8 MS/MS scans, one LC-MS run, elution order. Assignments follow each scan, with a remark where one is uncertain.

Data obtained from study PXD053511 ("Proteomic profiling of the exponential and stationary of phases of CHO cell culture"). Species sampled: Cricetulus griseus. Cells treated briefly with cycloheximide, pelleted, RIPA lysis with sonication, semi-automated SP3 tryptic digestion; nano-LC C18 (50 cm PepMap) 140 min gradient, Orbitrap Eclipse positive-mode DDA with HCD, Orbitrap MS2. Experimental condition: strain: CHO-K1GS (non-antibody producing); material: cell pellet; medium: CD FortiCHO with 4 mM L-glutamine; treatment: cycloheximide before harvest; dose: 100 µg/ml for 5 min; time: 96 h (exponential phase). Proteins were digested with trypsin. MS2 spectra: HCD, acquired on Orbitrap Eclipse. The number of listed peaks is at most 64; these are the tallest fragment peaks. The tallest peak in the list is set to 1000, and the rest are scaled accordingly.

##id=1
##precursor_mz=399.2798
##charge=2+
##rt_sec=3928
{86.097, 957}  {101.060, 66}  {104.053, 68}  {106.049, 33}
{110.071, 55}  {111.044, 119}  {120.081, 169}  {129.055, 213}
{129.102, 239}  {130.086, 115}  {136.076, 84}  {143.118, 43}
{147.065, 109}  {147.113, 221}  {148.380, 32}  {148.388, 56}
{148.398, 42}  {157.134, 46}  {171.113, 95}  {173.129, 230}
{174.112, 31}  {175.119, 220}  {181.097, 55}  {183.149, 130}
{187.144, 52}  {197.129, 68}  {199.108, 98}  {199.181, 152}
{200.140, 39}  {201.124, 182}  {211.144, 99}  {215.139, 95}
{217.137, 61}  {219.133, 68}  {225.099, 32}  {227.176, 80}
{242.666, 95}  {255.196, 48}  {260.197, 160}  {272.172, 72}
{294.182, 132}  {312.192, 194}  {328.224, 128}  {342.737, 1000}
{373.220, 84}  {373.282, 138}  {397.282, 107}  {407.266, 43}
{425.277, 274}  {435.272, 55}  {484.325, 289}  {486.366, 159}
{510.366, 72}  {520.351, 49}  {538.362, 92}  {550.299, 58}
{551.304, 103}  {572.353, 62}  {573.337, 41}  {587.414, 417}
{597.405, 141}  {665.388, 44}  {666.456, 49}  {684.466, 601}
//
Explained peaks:
y1+	147.11
y2+	260.20
y3+	373.28
y4+	486.37
y5+	587.41
y6+	684.47
y6++	342.74
b2+	211.14
b3+	312.19
b4+	425.28
b5+	538.36
y1-H2O+	129.10
y1-NH3+	130.09
y6-H2O+	666.46
b3-H2O+	294.18
b4-H2O+	407.27
b5-H2O+	520.35
a2+	183.15
a4+	397.28
a5+	510.37
PT-CO internal	171.11
PT-H2O internal	181.10
TL-CO internal	187.14
TL-H2O internal	197.13
PT internal	199.11
LL-CO internal	199.18
TL internal	215.14
LL internal	227.18
TLL internal	328.22
L/I immonium	86.10
Call: LPTLLLK
ID confidence: tentative
Next best: LPTLILK (tentative)
Leucine and isoleucine cannot be told apart here.
Precursor neutral mass: 796.545 Da

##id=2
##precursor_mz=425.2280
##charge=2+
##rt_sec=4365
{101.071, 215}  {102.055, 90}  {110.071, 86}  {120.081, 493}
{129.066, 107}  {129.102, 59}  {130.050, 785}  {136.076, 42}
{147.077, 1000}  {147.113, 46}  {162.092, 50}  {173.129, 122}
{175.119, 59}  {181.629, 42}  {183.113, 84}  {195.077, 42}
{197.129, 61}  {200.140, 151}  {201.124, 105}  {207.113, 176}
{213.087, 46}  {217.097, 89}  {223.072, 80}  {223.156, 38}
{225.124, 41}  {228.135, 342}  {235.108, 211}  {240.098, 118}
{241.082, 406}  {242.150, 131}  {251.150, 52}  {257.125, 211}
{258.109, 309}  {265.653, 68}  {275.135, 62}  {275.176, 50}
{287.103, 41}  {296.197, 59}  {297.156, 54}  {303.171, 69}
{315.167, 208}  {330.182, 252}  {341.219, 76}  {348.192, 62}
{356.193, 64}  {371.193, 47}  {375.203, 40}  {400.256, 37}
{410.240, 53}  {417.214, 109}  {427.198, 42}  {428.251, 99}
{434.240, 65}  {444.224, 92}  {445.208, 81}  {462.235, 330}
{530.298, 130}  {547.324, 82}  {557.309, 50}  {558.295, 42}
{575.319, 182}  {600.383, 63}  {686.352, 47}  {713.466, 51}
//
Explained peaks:
y1+	147.08
y2+	275.14
b2+	235.11
b3+	348.19
b4+	462.24
b5+	575.32
y1-H2O+	129.07
y1-NH3+	130.05
y2-H2O+	257.13
y2-NH3+	258.11
y3-NH3+	371.19
b2-H2O+	217.10
b3-H2O+	330.18
b4-H2O+	444.22
b4-NH3+	445.21
b5-H2O+	557.31
b5-NH3+	558.30
b6-NH3+	686.35
a2+	207.11
a4+	434.24
a5+	547.32
SL-CO internal	173.13
SL-H2O internal	183.11
LN-CO internal	200.14
SL internal	201.12
LN internal	228.14
LQ internal	242.15
SLN-H2O internal	297.16
SLN internal	315.17
LNL internal	341.22
NLQ internal	356.19
SLNL internal	428.25
Q immonium	101.07
F immonium	120.08
Call: FSLNLQQ
ID confidence: firm
Modified residues: none | Precursor neutral mass: 848.441 Da

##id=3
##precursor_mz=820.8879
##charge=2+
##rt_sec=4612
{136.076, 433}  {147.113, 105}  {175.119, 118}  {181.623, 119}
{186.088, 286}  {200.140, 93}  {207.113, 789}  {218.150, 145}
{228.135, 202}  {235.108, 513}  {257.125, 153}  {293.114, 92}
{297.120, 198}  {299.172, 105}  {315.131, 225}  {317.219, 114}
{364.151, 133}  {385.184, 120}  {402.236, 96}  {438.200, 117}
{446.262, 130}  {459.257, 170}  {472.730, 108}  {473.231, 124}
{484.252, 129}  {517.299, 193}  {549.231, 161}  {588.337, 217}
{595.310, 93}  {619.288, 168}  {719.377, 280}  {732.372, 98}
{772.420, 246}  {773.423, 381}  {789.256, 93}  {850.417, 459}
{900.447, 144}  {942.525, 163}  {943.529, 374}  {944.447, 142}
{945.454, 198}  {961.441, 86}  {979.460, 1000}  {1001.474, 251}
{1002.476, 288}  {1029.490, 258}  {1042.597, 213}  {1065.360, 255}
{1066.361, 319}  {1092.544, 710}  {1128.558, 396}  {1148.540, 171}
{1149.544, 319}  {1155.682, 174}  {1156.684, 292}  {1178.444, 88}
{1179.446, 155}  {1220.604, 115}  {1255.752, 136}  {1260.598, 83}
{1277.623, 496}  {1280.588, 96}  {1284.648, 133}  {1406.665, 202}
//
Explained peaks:
y1+	147.11
y2+	218.15
y3+	317.22
y4+	446.26
y5+	517.30
y6+	588.34
y7+	719.38
y8+	850.42
y9+	979.46
y10+	1092.54
y11+	1220.60
y12+	1277.62
y13+	1406.67
b2+	235.11
b3+	364.15
b5+	549.23
y2-H2O+	200.14
y9-H2O+	961.44
y12-NH3+	1260.60
a2+	207.11
GQ internal	186.09
YE internal	293.11
EGQ-H2O internal	297.12
GQI internal	299.17
EGQ internal	315.13
Y immonium	136.08
Call: AYEGQIEMMAAEVAK
ID confidence: firm
Modified residues: none | Precursor neutral mass: 1639.761 Da
Looks chimeric with: DM[+15.9949]HGDSEYNIMFGPDIC[+57.0215]GPGTK [z=3] - y4+ 402.24, y5+ 459.26, y6+ 619.29, y7+ 732.37, y9+ 944.45, y10+ 1001.47, b9+ 1065.36, y11+ 1148.54, b10+ 1178.44

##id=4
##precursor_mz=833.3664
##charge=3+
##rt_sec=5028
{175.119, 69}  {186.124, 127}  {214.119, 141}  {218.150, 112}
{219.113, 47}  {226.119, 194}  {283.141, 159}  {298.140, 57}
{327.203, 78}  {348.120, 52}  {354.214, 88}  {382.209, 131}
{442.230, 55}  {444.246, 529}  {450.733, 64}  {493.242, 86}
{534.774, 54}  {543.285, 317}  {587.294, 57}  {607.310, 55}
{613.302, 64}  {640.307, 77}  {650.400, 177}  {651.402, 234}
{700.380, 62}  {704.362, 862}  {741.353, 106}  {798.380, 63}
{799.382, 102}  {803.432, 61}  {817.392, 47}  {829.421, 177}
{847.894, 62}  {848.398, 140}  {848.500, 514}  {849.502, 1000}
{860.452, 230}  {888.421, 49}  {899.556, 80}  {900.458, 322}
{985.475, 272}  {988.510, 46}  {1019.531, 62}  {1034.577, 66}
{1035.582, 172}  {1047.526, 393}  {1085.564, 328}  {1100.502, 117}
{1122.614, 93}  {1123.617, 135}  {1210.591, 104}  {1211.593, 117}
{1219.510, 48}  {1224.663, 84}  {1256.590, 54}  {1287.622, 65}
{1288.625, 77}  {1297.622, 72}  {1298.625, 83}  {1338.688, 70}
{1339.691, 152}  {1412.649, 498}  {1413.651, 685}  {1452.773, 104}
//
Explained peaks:
y1+	175.12
y6+	640.31
y7+	741.35
y8+	888.42
y9+	985.48
y9++	493.24
y10+	1100.50
y12+	1256.59
y5-H2O++	283.14
Call: YMPGSAGMGTSMAGVDPFTGSSAYR
ID confidence: good
Modified residues: none | Precursor neutral mass: 2497.077 Da
Looks chimeric with: RGPFELEAFYSDPQGVPYPEAK [z=3] - y2+ 218.15, y4+ 444.25, b5+ 587.29, y5+ 607.31, b6+ 700.38, y6+ 704.36, y7+ 803.43, b7+ 829.42, y8+ 860.45, b8+ 900.46, y9+ 988.51, b9+ 1047.53, y10+ 1085.56, b10+ 1210.59, y12+ 1287.62, b11+ 1297.62, b12+ 1412.65

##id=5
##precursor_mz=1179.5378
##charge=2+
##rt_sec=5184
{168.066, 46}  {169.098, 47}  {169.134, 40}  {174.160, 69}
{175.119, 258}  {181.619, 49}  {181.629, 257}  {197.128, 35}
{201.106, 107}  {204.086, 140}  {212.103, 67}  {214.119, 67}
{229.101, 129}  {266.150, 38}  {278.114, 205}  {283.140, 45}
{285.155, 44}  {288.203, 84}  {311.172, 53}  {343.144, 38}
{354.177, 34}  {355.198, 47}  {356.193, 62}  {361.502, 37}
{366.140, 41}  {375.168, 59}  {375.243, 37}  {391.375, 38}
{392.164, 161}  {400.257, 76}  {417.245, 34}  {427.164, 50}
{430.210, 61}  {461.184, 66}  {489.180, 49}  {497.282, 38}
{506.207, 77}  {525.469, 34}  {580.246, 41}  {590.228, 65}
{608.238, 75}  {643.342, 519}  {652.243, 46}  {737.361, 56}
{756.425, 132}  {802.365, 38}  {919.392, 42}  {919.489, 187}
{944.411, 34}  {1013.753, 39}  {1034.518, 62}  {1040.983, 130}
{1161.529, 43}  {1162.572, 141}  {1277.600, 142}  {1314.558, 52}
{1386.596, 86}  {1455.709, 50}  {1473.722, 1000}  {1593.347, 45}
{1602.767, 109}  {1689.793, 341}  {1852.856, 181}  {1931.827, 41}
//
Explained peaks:
y1+	175.12
y2+	288.20
y3+	417.25
y5+	643.34
y6+	756.43
y7+	919.49
y8+	1034.52
y9+	1162.57
y10+	1277.60
y12+	1473.72
y12++	737.36
y13+	1602.77
y14+	1689.79
y15+	1852.86
y17++	1040.98
b2+	278.11
b3+	375.17
b4+	506.21
y12-H2O+	1455.71
b4-NH3+	489.18
b5-NH3+	652.24
PV-CO internal	169.13
PV internal	197.13
PM-CO internal	201.11
NP internal	212.10
PM internal	229.10
NPM internal	343.14
PMY internal	392.16
PMYSE internal	608.24
Call: YNPMYSEPVDQDYLPEELR
ID confidence: firm
Modified residues: none | Precursor neutral mass: 2357.061 Da

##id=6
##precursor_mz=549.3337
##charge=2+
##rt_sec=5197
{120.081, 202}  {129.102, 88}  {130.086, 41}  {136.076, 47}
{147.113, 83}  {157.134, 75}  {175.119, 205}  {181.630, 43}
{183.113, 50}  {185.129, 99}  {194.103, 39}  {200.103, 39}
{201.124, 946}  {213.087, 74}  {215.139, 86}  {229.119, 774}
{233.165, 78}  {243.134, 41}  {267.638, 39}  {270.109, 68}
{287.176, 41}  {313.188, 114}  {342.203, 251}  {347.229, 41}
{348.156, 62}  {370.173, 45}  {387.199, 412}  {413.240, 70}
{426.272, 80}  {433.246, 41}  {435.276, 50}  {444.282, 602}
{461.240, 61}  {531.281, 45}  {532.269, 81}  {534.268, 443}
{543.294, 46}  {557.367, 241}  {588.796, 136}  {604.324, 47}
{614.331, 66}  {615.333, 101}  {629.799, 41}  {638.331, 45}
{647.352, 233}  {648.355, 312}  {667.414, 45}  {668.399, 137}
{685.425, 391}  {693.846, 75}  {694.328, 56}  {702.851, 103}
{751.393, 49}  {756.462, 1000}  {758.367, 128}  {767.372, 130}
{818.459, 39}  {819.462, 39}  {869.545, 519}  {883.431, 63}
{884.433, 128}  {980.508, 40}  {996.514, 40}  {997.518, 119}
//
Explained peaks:
y1+	147.11
y3+	347.23
y4+	444.28
y5+	557.37
y6+	685.43
y7+	756.46
y8+	869.55
y8++	435.28
b2+	229.12
b3+	342.20
b4+	413.24
y1-H2O+	129.10
y1-NH3+	130.09
y4-H2O+	426.27
y6-H2O+	667.41
y6-NH3+	668.40
a2+	201.12
LA-CO internal	157.13
LA internal	185.13
AQ internal	200.10
LAQ internal	313.19
Call: DLLAQLPSLK
ID confidence: firm
Modified residues: none | Precursor neutral mass: 1096.653 Da
Looks chimeric with: DKWLAPDGLIFPDR [z=3] - y1+ 175.12, y3+ 387.20, y4+ 534.27, b4+ 543.29, b5+ 614.33, y5+ 647.35, b8+ 883.43, b9+ 996.51

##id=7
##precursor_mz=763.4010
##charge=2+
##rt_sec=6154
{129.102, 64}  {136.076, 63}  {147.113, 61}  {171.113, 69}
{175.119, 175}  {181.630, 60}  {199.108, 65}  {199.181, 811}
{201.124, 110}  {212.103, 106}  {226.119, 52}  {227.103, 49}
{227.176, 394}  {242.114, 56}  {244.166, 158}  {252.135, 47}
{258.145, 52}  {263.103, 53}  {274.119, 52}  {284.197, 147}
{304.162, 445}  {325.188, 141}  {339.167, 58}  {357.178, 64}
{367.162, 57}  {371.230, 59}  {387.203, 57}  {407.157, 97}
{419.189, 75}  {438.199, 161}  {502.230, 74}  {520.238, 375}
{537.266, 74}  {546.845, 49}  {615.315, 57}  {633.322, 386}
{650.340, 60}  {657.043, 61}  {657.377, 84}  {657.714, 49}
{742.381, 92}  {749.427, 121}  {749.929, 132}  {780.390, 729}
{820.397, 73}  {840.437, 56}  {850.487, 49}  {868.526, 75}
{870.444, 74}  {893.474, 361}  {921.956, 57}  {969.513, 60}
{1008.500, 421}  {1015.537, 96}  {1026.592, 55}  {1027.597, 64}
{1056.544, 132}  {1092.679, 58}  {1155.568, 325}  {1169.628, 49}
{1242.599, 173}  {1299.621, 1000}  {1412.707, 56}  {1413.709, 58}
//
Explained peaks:
y1+	175.12
y2+	304.16
y3+	419.19
y4+	520.24
y6+	780.39
y8+	1008.50
y9+	1155.57
y10+	1242.60
y11+	1299.62
y12+	1412.71
b2+	227.18
b3+	284.20
b4+	371.23
b6+	633.32
b8+	893.47
y4-H2O+	502.23
b6-H2O+	615.32
a2+	199.18
LG internal	171.11
LGS internal	258.15
FD internal	263.10
GSFD internal	407.16
y12+ M+1	1413.71
Call: LLGSFDIFITDER
ID confidence: firm
Modified residues: none | Precursor neutral mass: 1524.787 Da

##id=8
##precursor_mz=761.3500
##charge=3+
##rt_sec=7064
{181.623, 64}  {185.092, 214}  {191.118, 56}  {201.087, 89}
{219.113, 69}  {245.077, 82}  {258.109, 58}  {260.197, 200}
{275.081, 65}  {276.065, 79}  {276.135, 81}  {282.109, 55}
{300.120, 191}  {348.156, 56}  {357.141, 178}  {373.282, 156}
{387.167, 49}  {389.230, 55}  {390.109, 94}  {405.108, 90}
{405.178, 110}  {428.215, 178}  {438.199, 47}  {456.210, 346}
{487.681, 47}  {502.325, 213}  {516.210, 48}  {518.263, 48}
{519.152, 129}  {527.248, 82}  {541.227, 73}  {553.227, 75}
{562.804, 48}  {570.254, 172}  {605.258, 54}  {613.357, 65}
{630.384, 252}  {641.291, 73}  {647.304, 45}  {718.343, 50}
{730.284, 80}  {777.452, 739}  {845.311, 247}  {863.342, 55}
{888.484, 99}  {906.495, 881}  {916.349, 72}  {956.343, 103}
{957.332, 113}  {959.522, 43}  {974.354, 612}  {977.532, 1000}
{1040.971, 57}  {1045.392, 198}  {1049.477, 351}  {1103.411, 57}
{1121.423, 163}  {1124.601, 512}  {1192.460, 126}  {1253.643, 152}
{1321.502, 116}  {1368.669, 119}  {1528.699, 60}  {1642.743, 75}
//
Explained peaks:
y2+	260.20
y3+	373.28
y4+	502.33
y5+	630.38
y6+	777.45
y6++	389.23
y7+	906.50
y8+	977.53
y9+	1124.60
y9++	562.80
y10+	1253.64
y11+	1368.67
y12+	1528.70
y13+	1642.74
y18++	1049.48
b2+	185.09
b6+	541.23
y5-NH3+	613.36
y7-H2O+	888.48
y8-H2O+	959.52
y18-NH3++	1040.97
FA-CO internal	191.12
AE internal	201.09
FA internal	219.11
DE internal	245.08
QE internal	258.11
NC[+57.0215] internal	275.08
C[+57.0215]D internal	276.07
FQ internal	276.14
PSD-H2O internal	282.11
PSD internal	300.12
EFA internal	348.16
PSDG internal	357.14
EFQ-H2O internal	387.17
NC[+57.0215]D internal	390.11
C[+57.0215]DE internal	405.11
EFQ internal	405.18
PSDGV internal	456.21
FQEL internal	518.26
NC[+57.0215]DE internal	519.15
PSDGVN internal	570.25
Call: [+42.0106]-AAPSDGVNC[+57.0215]DEFAEFQELLK
ID confidence: firm
Modified residues: acetylation on the N-terminus and carbamidomethylation on C9 | Precursor neutral mass: 2281.028 Da